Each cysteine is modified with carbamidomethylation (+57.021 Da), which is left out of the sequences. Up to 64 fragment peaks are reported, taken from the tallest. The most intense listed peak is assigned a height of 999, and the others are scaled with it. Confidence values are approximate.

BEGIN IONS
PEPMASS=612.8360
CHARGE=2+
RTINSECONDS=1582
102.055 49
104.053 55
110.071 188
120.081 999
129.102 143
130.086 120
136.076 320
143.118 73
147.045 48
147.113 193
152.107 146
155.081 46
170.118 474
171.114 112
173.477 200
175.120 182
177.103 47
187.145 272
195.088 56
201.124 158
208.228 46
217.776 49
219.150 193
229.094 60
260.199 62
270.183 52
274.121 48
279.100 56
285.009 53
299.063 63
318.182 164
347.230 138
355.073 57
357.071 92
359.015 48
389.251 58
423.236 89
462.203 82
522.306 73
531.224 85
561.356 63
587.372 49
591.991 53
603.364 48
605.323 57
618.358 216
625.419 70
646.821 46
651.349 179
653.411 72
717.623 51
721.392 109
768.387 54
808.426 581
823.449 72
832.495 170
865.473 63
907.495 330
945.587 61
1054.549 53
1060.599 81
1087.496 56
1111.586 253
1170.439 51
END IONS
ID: LGFVSCK[+86.0368]SLK 0.90
Modified residues: hydroxyisobutyrylation on K7
Precursor mass error: -0.8 ppm
Explained intensity: 41%
Cleavages seen: 8 of 9
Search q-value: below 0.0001
From protein: Tyrosine--tRNA ligase, cytoplasmic (Yars1, Q91WQ3)
Organism: Mus musculus
Residues the ladder does not order: C6-K7
Peak assignments:
120.081	imm. F
129.102	y1-H2O
130.086	y1-NH3
143.118	a2
147.113	y1
171.114	b2
260.199	y2
318.182	b3
347.230	y3
462.203	internal SCK[+86.0368]
721.392	y5
808.426	y6
907.495	y7
1111.586	y9

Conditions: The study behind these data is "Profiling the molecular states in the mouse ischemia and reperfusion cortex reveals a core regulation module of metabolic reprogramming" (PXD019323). The material is from Mus musculus. Peptides were generated by digestion with trypsin. Precursors were fragmented using HCD; instrument: Q Exactive Plus.